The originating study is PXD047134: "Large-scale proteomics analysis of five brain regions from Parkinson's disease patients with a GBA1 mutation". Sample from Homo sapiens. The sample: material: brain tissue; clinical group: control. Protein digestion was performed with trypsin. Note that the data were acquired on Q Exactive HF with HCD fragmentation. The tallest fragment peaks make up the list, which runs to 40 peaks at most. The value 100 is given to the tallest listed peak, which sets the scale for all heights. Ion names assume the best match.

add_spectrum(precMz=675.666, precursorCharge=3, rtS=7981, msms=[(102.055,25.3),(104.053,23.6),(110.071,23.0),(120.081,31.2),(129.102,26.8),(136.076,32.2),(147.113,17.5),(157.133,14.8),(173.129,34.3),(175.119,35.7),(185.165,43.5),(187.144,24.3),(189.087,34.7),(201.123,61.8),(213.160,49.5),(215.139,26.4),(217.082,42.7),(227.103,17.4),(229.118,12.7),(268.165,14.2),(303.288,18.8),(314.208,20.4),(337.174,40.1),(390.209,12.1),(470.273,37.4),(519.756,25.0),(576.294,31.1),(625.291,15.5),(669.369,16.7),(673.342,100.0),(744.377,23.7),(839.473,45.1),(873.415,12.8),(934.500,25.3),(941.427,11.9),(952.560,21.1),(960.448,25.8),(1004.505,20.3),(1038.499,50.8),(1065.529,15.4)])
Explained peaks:
175.119  y1 +R
390.209  y3 +NT
576.294  y4 +W
673.342  y5 +P
337.174  y5 2+
744.377  y6 +A
873.415  y7 +E
960.448  y8 +S
217.082  b2 +SE
625.291  b6
934.500  b9 +PVL
1065.529  b10 +M
189.087  a2
102.055  immonium E
104.053  immonium M
110.071  immonium H
Likeliest peptide: SEASLHPVLMSEAPWNTR
Match confidence: confident, 99%
Mods: none
Molecular formula: C88H137N25O28S
Calculated monoisotopic mass: 2023.9786 Da
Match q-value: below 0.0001
Taxon: Homo sapiens
Further peaks fit a co-eluting peptide: LATLLGLQAPPTR (2+), giving y4 470.273, y6 669.369, y8 839.473, y9 952.560